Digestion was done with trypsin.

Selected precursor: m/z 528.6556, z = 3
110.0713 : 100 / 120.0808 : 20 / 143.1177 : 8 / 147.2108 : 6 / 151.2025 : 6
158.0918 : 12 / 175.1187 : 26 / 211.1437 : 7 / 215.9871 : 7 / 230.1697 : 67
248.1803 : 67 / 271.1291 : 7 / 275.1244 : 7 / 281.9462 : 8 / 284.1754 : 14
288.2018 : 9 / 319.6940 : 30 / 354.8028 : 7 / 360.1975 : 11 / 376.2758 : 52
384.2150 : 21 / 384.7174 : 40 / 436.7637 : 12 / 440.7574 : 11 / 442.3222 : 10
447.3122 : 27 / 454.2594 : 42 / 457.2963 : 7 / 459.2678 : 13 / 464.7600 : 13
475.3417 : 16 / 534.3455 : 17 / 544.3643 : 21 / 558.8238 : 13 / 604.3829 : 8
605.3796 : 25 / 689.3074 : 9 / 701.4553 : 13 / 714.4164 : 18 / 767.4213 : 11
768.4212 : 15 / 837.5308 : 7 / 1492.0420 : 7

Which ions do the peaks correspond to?
imm. H 110.0713, tag ion 230.1697, b3++ 284.1754, b4++ 319.6940, y1+ 376.2758, b5++ 384.2150, b6++ 440.7574, y2+ 447.3122, b2+ 454.2594, y3+ 534.3455, y4+ 605.3796, b5+ 767.4213

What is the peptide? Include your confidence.
[+229.1629]-SHLAELVASAK[+229.1629] [0.99]